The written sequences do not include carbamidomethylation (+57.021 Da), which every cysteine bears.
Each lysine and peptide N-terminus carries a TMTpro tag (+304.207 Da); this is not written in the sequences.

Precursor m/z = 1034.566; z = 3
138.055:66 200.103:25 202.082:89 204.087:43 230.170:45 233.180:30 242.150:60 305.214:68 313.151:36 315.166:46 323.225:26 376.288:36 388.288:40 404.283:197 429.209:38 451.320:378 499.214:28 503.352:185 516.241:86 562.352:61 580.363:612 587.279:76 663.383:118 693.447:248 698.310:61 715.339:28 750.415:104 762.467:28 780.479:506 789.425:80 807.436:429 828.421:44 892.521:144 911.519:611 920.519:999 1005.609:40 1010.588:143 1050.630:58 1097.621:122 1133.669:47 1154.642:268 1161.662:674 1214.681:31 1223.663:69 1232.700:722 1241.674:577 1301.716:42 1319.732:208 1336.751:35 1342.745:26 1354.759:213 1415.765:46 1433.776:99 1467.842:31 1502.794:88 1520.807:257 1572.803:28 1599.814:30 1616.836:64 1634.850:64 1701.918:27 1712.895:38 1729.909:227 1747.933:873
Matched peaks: 451.320 y1 +K | 580.363 y2 +E | 693.447 y3 +I | 780.479 y4 +S | 911.519 y5 +M | 1010.588 y6 +V | 1097.621 y7 +S | 1154.642 y8 +G | 1241.674 y9 +S | 1354.759 y10 +I | 1467.842 y11 +L | 404.283 b1 +V | 503.352 b2 +V | 663.383 b3 +C | 750.415 b4 +S | 807.436 b5 +G | 920.519 b6 +L | 1161.662 b8 +LQ | 1232.700 b9 +A | 1319.732 b10 +S | 1433.776 b11 +N | 1520.807 b12 +S | 1634.850 b13 +N | 1747.933 b14 +L | 562.352 y2-H2O | 762.467 y4-H2O | 1223.663 y9-H2O | 1336.751 y10-H2O | 789.425 b5-H2O | 1214.681 b9-H2O | 1301.716 b10-H2O | 1415.765 b11-H2O | 1502.794 b12-H2O | 1616.836 b13-H2O | 1729.909 b14-H2O | 376.288 a1 | 892.521 a6 | 1133.669 a8 | 200.103 internal-QA | 202.082 internal-SN | 242.150 internal-LQ | 315.166 internal-SNL | 429.209 internal-NSNL | 305.214 whole tag
Best candidate: VVCSGLLQASNSNLISGSVMSIEK
ID confidence: 99%
PTMs: only the fixed ones; Formula: C120[13C]14H231N31[15N]4O43S2; Bonds covered: 22 of 23; Observed mass: 3100.676 Da; Order not fixed by the main ion series: L7-Q8

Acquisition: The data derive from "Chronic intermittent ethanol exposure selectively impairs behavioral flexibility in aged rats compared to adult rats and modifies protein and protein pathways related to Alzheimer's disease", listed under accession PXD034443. Sample: Rattus norvegicus. Experimental condition: material: hippocampus; time: aged (70 weeks old at start); tmt mix: ethanol gavage and water gavage rats; fraction: 15. The proteins underwent trypsin digestion. The measurements were made on Q Exactive HF.